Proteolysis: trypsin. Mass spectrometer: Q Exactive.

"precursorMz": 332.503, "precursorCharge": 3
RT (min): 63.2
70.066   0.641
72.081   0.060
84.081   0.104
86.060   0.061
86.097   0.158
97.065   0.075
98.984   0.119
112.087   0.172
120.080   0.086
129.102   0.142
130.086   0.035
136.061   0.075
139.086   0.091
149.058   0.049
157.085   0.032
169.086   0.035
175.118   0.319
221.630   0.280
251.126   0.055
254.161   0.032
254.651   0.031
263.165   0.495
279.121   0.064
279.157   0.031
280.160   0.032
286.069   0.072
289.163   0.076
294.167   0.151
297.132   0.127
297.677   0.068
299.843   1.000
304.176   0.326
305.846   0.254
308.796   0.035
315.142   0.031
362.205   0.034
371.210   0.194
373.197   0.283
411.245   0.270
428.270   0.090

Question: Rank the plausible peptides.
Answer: RFS[Phospho]PPRR
Certainty: 99%

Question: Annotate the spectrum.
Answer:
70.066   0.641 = immonium P
72.081   0.060 = unknown
84.081   0.104 = unknown
86.060   0.061 = unknown
86.097   0.158 = unknown
97.065   0.075 = unknown
98.984   0.119 = unknown
112.087   0.172 = immonium R-NH3
120.080   0.086 = immonium F
129.102   0.142 = unknown
130.086   0.035 = unknown
136.061   0.075 = unknown
139.086   0.091 = unknown
149.058   0.049 = unknown
157.085   0.032 = unknown
169.086   0.035 = unknown
175.118   0.319 = y1
221.630   0.280 = unknown
251.126   0.055 = unknown
254.161   0.032 = int PR
254.651   0.031 = y4-NH3++
263.165   0.495 = y4++
279.121   0.064 = unknown
279.157   0.031 = unknown
280.160   0.032 = unknown
286.069   0.072 = unknown
289.163   0.076 = unknown
294.167   0.151 = unknown
297.132   0.127 = unknown
297.677   0.068 = y5-H3PO4++
299.843   1.000 = prec-H3PO4+++
304.176   0.326 = b2
305.846   0.254 = unknown
308.796   0.035 = unknown
315.142   0.031 = unknown
362.205   0.034 = b6-H3PO4++
371.210   0.194 = y6-H3PO4++
373.197   0.283 = b3-H3PO4
411.245   0.270 = y3-NH3
428.270   0.090 = y3

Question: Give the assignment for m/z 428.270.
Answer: The peak at m/z 428.270 comes from y3, that is, the last 3 residues (PRR), charge 1+.